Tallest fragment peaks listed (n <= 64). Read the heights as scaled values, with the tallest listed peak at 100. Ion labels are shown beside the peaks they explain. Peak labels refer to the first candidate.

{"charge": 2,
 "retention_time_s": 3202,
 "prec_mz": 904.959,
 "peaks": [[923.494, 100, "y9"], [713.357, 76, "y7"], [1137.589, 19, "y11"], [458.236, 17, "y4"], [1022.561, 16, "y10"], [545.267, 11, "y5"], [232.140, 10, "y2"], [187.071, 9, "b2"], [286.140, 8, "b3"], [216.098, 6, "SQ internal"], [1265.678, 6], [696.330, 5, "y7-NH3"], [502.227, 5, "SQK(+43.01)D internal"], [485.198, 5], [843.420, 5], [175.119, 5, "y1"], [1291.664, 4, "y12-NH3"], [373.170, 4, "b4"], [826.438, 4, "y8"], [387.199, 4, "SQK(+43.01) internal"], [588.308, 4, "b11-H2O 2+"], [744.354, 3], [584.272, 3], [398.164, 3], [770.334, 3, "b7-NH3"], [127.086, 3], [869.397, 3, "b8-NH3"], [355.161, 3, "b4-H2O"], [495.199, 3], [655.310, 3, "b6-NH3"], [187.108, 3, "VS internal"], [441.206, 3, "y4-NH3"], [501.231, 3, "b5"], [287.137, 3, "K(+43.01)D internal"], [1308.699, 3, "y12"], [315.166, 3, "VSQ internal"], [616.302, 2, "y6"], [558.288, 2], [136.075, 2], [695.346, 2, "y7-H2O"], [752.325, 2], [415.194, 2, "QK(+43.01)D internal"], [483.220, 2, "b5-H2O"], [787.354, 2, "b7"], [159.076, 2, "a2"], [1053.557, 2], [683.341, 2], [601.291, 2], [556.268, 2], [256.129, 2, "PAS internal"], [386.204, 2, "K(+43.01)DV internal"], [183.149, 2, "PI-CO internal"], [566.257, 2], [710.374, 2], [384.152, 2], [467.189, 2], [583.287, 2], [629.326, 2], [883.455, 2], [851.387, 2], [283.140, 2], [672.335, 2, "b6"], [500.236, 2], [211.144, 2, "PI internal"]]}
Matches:
1) GEVSQK(+43.01)DVPIPASPEGR	high, 90%
Mods: carbamylation on K6
Calculated monoisotopic mass: 1807.9064 Da
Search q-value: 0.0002
Source protein: Zn-dependent peptidase (GCM10007049_28900, A0A918UUJ1)
Organism: Echinicola pacifica
Neutral mass: 1807.903 Da

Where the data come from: The proteins underwent trypsin digestion.